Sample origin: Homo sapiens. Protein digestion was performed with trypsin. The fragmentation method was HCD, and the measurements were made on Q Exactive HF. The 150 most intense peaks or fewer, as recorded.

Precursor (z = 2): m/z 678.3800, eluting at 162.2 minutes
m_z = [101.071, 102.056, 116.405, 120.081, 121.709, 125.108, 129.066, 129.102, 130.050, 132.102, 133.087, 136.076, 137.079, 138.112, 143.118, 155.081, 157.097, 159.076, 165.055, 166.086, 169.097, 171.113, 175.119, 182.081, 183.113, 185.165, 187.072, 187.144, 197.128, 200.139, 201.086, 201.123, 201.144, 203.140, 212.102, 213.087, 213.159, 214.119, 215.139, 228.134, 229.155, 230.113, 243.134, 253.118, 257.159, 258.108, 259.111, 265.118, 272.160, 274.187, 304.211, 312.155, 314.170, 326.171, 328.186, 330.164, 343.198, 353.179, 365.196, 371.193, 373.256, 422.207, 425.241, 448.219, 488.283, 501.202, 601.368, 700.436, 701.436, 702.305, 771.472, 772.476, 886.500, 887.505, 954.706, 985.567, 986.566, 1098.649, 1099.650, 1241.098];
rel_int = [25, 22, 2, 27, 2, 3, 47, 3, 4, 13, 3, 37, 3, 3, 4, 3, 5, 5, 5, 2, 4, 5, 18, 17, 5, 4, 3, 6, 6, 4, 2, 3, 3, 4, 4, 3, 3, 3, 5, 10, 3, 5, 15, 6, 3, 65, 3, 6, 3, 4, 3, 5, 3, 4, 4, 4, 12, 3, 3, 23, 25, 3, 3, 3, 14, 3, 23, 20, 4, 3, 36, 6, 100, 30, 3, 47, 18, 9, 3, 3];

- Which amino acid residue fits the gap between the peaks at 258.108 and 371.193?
  Here the gap is 113.085, a match for leucine or isoleucine (L/I) with its residue mass of 113.084.

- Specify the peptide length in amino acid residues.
  13 residues long.

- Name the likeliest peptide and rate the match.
  GAELVDAVLDVVR [firm]

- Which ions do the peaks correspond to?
  101.071	a2
102.056	imm. E
129.066	b2
143.118	AV-CO internal
159.076	DA-CO internal
171.113	AV internal
175.119	y1
185.165	LV-CO internal
187.072	DA internal
201.086	AE internal
213.159	LV internal
215.139	EL-CO internal
230.113	a3
243.134	EL internal
257.159	y2-NH3
258.108	b3
259.111	b3 isotope
274.187	y2
314.170	AEL internal
328.186	LVD internal
343.198	a4
353.179	b4-H2O
371.193	b4
373.256	y3
488.283	y4
601.368	y5
700.436	y6
701.436	y6 isotope
771.472	y7
772.476	y7 isotope
886.500	y8
887.505	y8 isotope
985.567	y9
986.566	y9 isotope
1098.649	y10
1099.650	y10 isotope

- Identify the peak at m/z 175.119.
  m/z 175.119 is assigned as y1, that is, the last residue (R), charge 1+.

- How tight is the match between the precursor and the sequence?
  We calculate m/z 678.3801, so the error is -0.1 ppm.

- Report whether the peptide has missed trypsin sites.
  The peptide contains none.